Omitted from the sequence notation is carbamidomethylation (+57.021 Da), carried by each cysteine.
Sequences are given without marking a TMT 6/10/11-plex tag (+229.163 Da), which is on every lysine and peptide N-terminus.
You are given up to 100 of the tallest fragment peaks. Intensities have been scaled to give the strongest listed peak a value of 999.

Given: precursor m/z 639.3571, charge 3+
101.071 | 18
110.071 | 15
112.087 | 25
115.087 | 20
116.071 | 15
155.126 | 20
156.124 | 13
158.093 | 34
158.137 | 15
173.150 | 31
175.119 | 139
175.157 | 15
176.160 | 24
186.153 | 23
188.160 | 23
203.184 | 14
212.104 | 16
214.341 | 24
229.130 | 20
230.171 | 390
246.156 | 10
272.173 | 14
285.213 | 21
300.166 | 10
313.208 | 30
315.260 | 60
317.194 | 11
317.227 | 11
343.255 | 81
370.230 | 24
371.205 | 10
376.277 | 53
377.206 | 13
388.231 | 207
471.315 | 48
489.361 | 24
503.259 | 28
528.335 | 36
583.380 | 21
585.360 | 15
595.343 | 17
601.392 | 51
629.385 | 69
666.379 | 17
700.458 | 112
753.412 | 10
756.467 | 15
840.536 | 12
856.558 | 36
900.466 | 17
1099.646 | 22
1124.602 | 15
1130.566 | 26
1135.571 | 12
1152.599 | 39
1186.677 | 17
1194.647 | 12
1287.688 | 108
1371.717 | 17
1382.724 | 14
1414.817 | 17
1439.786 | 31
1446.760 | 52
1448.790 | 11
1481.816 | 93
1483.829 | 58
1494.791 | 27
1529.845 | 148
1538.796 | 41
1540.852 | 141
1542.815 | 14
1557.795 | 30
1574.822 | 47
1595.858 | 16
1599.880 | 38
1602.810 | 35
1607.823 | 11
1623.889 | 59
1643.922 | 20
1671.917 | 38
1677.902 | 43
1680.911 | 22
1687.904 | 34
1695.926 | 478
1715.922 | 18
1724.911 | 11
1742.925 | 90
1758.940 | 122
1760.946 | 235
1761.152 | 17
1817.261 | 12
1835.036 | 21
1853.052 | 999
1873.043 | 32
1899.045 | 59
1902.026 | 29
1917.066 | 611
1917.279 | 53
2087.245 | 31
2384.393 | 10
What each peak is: 101.071 Imm-Q | 112.087 Imm-R-NH3 | 158.093 y1-NH3 | 175.119 y1 | 229.130 y2-NH3 | 230.171 tag ion | 246.156 y2 | 300.166 y3-NH3 | 315.260 a1 | 317.194 y3 | 343.255 b1 | 371.205 y4-NH3 | 388.231 y4 | 471.315 b2 | 503.259 y5 | 528.335 b3 | 601.392 a4 | 629.385 b4 | 1287.688 y10 | 1371.717 y11-NH3 | 1599.880 b11
Sequence: LQGTPSNKEDAAAR, probability 0.99
Formula: C75[13C]8H140N22[15N]2O27
Calculated mass: 1915.0529 Da
Precursor error: -1.8 ppm
Matched intensity: 23%
Backbone bonds with an ion: 9 of 13
Protein match: Histone-lysine N-methyltransferase 2D (KMT2D, O14686)
Protein's organism: Homo sapiens
Neutral mass: 1915.049 Da
Stretches of unproven order: P5-E9

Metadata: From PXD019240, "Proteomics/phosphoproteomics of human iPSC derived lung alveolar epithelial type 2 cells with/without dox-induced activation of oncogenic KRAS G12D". The sample analysed here came from Homo sapiens. Recorded for this sample: strain: iPSC line with NKX2-1 GFP and SFTPC tdTomato reporters; material: iPSC-derived alveolar epithelial type 2 cells; genotype: doxycycline-inducible KRAS G12D in AAVS1; extract: whole proteome; tmt mix: doxycycline vs vehicle. Proteins were proteolysed with trypsin. MS instrument: Q Exactive HF-X. Note that fragments of known charge are reported as if singly charged.